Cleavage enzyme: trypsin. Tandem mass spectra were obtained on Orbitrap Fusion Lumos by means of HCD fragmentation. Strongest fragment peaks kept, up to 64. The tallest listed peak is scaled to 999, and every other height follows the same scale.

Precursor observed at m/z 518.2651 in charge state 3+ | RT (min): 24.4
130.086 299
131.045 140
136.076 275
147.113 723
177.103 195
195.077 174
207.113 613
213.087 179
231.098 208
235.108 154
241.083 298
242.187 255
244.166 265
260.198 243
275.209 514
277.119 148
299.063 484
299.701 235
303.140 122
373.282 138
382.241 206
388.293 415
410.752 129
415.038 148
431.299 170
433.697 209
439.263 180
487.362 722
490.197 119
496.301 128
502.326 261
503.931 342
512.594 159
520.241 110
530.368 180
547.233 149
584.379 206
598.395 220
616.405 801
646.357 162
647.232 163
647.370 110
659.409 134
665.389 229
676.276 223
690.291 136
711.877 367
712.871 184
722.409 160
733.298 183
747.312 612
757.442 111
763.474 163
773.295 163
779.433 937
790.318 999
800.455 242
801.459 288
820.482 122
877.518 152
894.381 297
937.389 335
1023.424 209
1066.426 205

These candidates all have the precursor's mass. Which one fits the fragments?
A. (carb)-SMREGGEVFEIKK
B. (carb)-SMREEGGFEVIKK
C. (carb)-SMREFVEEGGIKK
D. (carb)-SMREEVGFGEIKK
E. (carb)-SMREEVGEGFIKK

Option B: (carb)-SMREEGGFEVIKK. Totals of matched b and y ions: 10 for A, 19 for B, 8 for C, 10 for D and 10 for E.

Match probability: 0.90
Identified fragments: 790.318 b7; 616.405 y5; 147.113 y1; 487.362 y4; 275.209 y2; 388.293 y3; 711.877 y12²⁺; 937.389 b8; 130.086 y1-NH3; 242.187 internal IK; 299.701 y5-H2O²⁺; 676.276 b5; 598.395 y5-H2O; 382.241 y6²⁺; 1066.426 b9; 733.298 b6; 439.263 y8²⁺; 763.474 y6; 773.295 b7-NH3; 646.357 y11²⁺; 512.594 precursor-NH3³⁺; 877.518 y8; 547.233 b4; 277.119 internal FE; 131.045 b1; 410.752 y7²⁺